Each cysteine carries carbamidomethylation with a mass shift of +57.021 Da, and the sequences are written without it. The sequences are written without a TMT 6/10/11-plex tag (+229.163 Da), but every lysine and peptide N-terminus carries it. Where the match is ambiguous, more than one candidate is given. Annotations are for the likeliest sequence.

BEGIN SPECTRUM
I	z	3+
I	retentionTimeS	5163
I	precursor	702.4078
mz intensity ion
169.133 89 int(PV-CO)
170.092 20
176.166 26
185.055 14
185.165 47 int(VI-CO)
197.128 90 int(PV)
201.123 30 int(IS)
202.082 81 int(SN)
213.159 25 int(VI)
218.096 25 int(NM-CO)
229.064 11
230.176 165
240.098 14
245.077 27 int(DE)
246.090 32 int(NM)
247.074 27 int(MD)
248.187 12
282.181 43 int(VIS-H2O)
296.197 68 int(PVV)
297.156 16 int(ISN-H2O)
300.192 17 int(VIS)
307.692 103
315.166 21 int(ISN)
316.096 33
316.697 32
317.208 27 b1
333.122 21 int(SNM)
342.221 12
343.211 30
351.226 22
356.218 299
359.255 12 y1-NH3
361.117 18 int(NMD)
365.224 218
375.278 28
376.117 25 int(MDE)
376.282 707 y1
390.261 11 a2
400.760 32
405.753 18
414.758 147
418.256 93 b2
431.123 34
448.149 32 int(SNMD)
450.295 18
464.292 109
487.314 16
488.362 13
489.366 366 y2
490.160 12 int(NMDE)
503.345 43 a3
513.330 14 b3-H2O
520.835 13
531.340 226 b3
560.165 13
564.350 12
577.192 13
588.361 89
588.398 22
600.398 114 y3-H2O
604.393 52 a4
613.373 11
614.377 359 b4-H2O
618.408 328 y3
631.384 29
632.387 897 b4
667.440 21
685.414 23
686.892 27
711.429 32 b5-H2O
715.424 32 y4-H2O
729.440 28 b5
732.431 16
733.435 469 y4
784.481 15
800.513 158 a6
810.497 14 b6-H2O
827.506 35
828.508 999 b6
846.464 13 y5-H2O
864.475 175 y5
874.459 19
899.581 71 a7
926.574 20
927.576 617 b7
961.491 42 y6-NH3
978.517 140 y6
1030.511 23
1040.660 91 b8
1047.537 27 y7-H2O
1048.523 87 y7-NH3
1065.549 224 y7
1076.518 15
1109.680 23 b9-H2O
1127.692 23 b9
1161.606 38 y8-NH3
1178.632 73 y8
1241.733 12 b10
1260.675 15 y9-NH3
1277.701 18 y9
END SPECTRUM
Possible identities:
  STLTPVVISNMDEIK	99%
Modified residues: only the fixed ones; Molecular formula: C87[13C]8H163N19[15N]2O29S; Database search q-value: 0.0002; Source protein: PTS system glucose-specific EIIA component (crr, P69783); Taxon: Escherichia coli; Precursor neutral mass: 2104.202 Da; Order not fixed by the main ion series: none

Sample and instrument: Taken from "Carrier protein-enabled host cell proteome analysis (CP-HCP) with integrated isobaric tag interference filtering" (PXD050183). The biological source of the sample is Escherichia coli. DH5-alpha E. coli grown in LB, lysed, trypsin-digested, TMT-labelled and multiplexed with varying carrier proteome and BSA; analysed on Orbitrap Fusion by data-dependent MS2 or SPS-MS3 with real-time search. The sample: strain: DH5-alpha; material: cell lysate digest; medium: LB broth. Proteins were cut into peptides with trypsin. Measured on Orbitrap Fusion (HCD).